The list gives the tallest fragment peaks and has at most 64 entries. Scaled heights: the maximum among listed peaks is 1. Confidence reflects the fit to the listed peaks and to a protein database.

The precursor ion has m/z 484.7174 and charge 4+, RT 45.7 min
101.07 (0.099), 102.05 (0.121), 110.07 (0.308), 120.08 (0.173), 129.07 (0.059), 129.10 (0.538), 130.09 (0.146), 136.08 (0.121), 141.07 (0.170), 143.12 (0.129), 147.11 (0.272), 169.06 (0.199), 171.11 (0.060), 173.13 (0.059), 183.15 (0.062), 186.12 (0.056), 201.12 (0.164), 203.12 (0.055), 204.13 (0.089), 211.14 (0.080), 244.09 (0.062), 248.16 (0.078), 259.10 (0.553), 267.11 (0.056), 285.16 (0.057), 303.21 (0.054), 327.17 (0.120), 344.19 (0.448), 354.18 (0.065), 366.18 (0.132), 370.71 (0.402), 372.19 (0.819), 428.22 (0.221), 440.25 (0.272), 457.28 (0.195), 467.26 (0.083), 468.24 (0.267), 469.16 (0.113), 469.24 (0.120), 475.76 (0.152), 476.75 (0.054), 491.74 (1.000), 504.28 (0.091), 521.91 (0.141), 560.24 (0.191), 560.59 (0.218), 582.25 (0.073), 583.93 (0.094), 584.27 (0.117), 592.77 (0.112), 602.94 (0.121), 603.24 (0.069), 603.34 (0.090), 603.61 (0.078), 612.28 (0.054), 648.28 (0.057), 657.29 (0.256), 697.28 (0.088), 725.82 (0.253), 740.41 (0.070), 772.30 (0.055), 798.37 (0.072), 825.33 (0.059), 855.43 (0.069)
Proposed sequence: EGADIHESDVRDFC(+57.02)TGK
Match probability: 99%
Modifications: carbamidomethylation on C14
Elemental formula: C79H122N24O31S
Intensity explained: 40%
Cleavages seen: 10 of 16
Observed mass: 1934.840 Da
Residues the ladder does not order: A3-D4, S8-D9, V10-D12, F13-T15
Assignments:
* 147.11 = y1+
* 204.13 = y2+
* 612.28 = y5+
* 491.74 = y8++
* 592.77 = y10++
* 657.29 = y11++
* 725.82 = y12++
* 521.91 = y13+++
* 583.93 = y15+++
* 602.94 = y16+++
* 129.10 = y1-H2O+
* 130.09 = y1-NH3+
* 186.12 = y2-H2O+
* 648.28 = y11-H2O++
* 169.06 = b2-H2O+
* 102.05 = a1+
* 244.09 = int GAD
* 366.18 = int DIH
* 110.07 = immonium H
* 120.08 = immonium F
* 584.27 = y15+++ isotope

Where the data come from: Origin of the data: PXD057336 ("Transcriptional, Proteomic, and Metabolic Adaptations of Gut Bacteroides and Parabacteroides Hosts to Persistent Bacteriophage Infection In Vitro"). Digested with trypsin. Which instrument and fragmentation? Orbitrap Exploris 480 and HCD.